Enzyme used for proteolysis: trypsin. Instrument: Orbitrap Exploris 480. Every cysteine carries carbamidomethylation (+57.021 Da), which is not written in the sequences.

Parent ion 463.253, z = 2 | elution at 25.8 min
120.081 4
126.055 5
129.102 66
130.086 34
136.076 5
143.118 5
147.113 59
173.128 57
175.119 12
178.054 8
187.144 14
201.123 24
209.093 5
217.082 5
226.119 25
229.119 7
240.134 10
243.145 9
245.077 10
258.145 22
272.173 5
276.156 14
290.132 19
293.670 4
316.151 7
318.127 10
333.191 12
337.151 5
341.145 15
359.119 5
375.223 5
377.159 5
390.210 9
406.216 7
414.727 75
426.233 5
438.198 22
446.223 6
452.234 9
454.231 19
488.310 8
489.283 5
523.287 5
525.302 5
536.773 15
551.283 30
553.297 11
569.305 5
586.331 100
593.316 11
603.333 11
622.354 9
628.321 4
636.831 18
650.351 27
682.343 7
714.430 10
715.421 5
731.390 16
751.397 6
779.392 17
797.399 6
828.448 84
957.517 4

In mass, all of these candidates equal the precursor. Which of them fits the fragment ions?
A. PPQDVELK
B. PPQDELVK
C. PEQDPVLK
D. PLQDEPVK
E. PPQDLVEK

PPQDLVEK, listed as E. b and y ion matches: 8 for A, 8 for B, 4 for C, 5 for D and 12 for E.

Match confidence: 0.99
Peak labels: 129.102 = y1-H2O, 130.086 = y1-NH3, 147.113 = y1, 201.123 = internal-DL-CO, 226.119 = internal-PQ, 229.119 = internal-DL, 258.145 = y2-H2O, 276.156 = y2, 341.145 = internal-PQD, 375.223 = y3, 406.216 = y7-NH3 2+, 414.727 = y7 2+, 438.198 = b4, 454.231 = internal-PQDL, 488.310 = y4, 523.287 = a5, 551.283 = b5, 553.297 = internal-PQDLV, 603.333 = y5, 622.354 = a6, 650.351 = b6, 682.343 = internal-PQDLVE, 731.390 = y6, 751.397 = a7, 779.392 = b7, 828.448 = y7